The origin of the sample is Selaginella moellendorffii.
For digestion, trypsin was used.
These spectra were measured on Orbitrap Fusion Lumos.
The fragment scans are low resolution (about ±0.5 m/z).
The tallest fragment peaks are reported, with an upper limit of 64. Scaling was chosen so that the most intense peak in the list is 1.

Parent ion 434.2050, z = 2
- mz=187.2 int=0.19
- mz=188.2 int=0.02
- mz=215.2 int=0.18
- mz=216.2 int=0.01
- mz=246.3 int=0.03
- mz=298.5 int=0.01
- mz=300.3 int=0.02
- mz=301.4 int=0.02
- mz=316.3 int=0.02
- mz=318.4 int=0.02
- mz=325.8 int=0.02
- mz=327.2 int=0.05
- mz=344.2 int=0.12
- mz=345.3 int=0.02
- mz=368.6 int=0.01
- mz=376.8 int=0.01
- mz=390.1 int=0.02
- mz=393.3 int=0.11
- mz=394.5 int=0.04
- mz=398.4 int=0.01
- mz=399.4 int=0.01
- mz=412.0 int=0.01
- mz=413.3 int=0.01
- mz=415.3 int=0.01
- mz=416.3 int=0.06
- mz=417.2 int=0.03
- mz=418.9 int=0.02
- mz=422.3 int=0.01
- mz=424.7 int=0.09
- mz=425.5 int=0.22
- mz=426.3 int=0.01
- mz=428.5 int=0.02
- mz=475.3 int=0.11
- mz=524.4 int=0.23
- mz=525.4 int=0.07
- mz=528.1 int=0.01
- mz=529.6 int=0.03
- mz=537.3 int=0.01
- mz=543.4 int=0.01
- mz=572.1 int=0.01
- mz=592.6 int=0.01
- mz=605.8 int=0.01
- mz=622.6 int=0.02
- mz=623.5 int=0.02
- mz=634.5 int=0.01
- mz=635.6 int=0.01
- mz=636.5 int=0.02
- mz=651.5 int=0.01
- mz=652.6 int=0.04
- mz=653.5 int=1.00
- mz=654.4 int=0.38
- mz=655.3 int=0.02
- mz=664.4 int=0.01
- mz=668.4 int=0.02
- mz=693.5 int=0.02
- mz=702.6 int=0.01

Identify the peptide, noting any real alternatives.
DVEMFAR
Chance of being right: 99%

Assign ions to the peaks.
mz,ion
653.5,y5
654.4,y5 M+1
524.4,y4
425.5,prec-H2O(2+)
187.2,a2
215.2,b2
344.2,b3
393.3,y3
475.3,b4
525.4,y4 M+1
394.5,y3 M+1
246.3,y2
693.5,b6